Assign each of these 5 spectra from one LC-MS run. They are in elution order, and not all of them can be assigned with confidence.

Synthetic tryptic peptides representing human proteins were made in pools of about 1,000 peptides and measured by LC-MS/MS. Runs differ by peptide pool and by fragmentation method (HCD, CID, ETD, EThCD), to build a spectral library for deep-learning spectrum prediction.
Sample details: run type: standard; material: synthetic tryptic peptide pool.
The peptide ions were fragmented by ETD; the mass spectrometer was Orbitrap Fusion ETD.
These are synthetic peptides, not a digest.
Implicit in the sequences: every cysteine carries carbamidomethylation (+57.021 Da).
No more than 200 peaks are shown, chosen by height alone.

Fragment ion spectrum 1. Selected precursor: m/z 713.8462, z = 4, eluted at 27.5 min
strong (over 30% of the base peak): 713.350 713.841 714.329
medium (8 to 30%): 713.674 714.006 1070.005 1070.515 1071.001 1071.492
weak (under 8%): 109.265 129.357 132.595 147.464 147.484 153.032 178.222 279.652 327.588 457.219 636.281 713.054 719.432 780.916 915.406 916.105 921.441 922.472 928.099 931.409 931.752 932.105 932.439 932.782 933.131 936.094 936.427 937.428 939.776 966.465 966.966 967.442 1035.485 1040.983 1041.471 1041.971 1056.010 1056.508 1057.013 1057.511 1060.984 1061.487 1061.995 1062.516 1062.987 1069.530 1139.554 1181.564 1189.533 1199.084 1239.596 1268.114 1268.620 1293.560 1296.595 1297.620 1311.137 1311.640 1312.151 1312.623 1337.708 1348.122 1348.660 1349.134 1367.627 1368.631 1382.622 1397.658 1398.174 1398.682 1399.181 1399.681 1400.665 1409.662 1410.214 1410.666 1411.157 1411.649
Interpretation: QSSHLSKHLLTHSSEPAFLCAECGR - 90%
Mods: only the fixed ones; Residues the ladder does not order: Q1-S2, S3-H4, L5-H8, L9-S14, E15-C20, A21-E22, C23-G24
Peak annotations: 457.219: c(4) | 713.841: parent^4 | 780.916: c(14)^2 | 922.472: c(8) | 966.465: z(17)^2 | 966.966: z(17)^2 isotope | 1139.554: c(20)^2 | 1199.084: z(21)^2 | 1239.596: c(22)^2 | 1293.560: z(11) | 1311.137: z(23)^2 | 1311.640: z(23)^2 isotope | 1312.151: z(23)^2 2nd isotope | 1348.122: c(24)^2

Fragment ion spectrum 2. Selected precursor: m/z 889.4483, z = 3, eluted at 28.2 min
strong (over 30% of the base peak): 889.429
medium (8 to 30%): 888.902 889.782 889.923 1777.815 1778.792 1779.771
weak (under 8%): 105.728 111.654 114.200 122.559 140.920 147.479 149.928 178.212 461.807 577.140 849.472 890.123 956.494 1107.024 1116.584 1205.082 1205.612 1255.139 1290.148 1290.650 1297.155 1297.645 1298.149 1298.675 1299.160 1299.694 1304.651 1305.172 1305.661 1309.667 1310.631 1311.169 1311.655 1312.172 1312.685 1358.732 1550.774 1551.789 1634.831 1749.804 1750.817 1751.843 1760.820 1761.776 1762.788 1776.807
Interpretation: AAVVPQEHQGVPQEPQGLPDQQASR - 90%
Mods: none; Residues the ladder does not order: A2-V3, V4-P5, Q6-H8, Q9-Q13, E14-S24
Peak annotations: 849.472: c(8) | 956.494: z(9)+H | 1107.024: z(20)^2 | 1205.082: z(22)^2 | 1255.139: c(24)^2 | 1290.148: z(24)^2 | 1290.650: z(24)^2 isotope | 1358.732: c(13) | 1550.774: y(14) | 1551.789: y(14) isotope | 1634.831: z(15)+H

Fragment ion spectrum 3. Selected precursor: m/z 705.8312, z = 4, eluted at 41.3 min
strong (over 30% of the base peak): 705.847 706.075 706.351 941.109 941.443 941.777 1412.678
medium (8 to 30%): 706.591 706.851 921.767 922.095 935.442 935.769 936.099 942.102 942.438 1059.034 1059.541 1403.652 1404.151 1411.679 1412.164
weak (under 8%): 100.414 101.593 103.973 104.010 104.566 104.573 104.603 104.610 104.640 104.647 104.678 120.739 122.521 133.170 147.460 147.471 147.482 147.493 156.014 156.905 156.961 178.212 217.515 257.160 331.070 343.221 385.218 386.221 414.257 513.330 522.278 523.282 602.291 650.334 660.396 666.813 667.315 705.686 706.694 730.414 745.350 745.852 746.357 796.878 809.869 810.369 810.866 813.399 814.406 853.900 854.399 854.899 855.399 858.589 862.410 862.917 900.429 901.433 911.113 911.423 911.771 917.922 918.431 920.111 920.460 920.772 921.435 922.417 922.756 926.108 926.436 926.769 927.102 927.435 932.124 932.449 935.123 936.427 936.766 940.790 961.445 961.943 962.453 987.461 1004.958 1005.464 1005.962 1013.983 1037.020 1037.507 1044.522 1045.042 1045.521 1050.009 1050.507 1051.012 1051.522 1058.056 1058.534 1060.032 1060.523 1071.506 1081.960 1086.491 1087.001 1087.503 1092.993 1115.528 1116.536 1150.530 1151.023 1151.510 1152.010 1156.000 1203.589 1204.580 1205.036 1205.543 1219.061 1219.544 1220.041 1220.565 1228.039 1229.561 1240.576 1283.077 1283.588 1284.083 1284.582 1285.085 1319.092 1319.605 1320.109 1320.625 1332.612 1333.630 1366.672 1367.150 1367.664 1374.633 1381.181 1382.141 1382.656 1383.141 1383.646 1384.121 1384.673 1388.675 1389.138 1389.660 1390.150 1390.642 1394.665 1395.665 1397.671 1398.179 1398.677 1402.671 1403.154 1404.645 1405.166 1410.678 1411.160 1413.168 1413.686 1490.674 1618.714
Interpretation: APAQHQYSSQNLM[Oxidation]EM[Oxidation]VHCFVALAR - 98%
Mods: oxidation on M13 and oxidation on M15; Residues the ladder does not order: A1-A3, L12-M13, M15-C18, L22-R24
Peak annotations: 257.160: c(3) | 343.221: z(3) | 385.218: c(4) | 386.221: c(4) isotope | 414.257: z(4) | 513.330: z(5) | 522.278: c(5) | 523.282: c(5) isotope | 602.291: z(10)^2 | 650.334: c(6) | 660.396: z(6) | 666.813: z(11)^2 | 667.315: z(11)^2 isotope | 745.350: c(13)^2 | 745.852: c(13)^2 isotope | 746.357: c(13)^2 2nd isotope | 796.878: z(13)^2 | 809.869: c(14)^2 | 810.369: c(14)^2 isotope | 810.866: c(14)^2 2nd isotope | 813.399: c(7) | 814.406: c(7) isotope | 853.900: z(14)^2 | 854.399: z(14)^2 isotope | 854.899: z(14)^2 2nd isotope | 855.399: z(14)^2 3rd isotope | 900.429: c(8) | 901.433: c(8) isotope | 917.922: z(15)^2 | 961.445: z(16)^2 | 961.943: z(16)^2 isotope | 962.453: z(16)^2 2nd isotope | 987.461: c(9) | 1004.958: z(17)^2 | 1005.464: z(17)^2 isotope | 1005.962: z(17)^2 2nd isotope | 1086.491: z(18)^2 | 1087.001: z(18)^2 isotope | 1087.503: z(18)^2 2nd isotope | 1115.528: c(10) | 1116.536: c(10) isotope | 1150.530: z(19)^2 | 1151.023: z(19)^2 isotope | 1203.589: z(10) | 1219.061: z(20)^2 | 1229.561: c(11) | 1283.077: z(21)^2 | 1283.588: z(21)^2 isotope | 1284.083: z(21)^2 2nd isotope | 1284.582: z(21)^2 3rd isotope | 1332.612: z(11) | 1333.630: z(11)+H | 1618.714: c(14)

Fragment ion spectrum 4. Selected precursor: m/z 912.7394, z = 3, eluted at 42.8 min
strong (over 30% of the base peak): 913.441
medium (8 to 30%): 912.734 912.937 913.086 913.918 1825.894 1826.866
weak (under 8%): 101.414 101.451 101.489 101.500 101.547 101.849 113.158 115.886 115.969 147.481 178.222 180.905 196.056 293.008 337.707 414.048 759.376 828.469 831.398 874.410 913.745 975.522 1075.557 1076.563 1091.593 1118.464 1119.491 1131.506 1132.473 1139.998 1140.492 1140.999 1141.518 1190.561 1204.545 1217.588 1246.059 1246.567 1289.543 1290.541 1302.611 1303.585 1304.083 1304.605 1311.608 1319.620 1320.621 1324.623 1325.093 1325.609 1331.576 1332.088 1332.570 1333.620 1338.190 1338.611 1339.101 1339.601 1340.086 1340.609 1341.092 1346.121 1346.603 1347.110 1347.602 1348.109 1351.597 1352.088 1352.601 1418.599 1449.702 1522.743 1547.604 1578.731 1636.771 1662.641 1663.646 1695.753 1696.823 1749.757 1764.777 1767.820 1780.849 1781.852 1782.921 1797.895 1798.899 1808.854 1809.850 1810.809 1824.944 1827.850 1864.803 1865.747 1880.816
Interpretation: DNVIHYDDEGGGEEDTQAFDIGALR - 90%
Mods: none; Residues the ladder does not order: D1-N2, V3-I4, H5-Y6, D8-E9, T16-R25
Peak annotations: 759.376: c(6) | 874.410: c(7) | 912.734: parent^3 | 975.522: z(9)+H | 1075.557: z(10) | 1076.563: z(10)+H | 1118.464: c(9) | 1139.998: z(21)^2 | 1246.059: z(23)^2 | 1246.567: z(23)^2 isotope | 1289.543: c(12) | 1290.541: c(12) isotope | 1319.620: z(12) | 1320.621: z(12) isotope | 1418.599: c(13) | 1547.604: c(14) | 1578.731: y(15) | 1662.641: c(15) | 1663.646: c(15) isotope | 1864.803: z(18)+H

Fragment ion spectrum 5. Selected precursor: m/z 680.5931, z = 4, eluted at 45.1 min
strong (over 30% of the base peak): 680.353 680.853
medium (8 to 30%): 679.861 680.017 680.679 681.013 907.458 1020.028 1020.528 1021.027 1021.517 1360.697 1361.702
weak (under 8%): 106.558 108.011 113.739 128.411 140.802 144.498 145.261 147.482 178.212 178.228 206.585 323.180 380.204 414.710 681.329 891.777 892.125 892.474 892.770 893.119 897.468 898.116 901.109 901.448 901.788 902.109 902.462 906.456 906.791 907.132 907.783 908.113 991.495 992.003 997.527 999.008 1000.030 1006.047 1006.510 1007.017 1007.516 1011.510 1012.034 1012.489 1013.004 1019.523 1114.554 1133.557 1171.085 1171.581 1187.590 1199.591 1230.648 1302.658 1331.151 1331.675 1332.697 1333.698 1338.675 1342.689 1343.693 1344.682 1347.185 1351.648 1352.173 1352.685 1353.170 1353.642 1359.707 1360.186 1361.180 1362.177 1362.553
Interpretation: HPAGSLHFTAEILLEHDINDSFQK - 60% or something else - 40%
Peak annotations: 323.180: c(3) | 380.204: c(4) | 1000.030: c(18)^2 | 1114.554: c(20)^2 | 1171.085: z(20)^2 | 1171.581: z(20)^2 isotope | 1199.591: z(21)^2